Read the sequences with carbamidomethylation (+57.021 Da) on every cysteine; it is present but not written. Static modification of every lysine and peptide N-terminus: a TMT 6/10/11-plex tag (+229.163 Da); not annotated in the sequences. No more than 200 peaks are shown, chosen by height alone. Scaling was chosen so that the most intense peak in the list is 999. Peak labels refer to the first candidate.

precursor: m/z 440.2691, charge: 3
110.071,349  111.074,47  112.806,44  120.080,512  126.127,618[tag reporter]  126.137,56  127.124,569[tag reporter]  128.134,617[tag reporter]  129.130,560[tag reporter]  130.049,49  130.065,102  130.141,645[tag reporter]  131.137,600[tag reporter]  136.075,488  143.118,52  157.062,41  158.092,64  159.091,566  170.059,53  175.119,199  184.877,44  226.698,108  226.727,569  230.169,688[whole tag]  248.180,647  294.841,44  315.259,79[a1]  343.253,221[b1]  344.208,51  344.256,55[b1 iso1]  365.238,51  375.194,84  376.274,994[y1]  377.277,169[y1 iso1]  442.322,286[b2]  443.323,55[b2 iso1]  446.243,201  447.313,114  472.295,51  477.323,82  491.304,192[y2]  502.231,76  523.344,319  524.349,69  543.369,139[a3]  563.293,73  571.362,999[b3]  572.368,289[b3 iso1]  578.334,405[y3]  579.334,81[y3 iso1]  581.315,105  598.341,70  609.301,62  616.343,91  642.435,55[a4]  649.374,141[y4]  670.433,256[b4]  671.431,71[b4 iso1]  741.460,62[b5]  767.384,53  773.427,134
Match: LVEVASDK
Estimated confidence: 99%
Next best: none found
PTMs: only the fixed ones; Molecular formula: C53[13C]8H105N11[15N]2O18; Theoretical neutral mass: 1317.7910 Da; Precursor error: -4.2 ppm; Observed mass: 1317.785 Da

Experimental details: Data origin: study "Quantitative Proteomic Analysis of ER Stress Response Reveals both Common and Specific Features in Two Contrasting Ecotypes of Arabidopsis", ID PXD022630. Biological source: Arabidopsis thaliana. Sample details: material: whole seedlings. Proteolysis: trypsin. The instrument was Q Exactive, and the fragmentation method was HCD.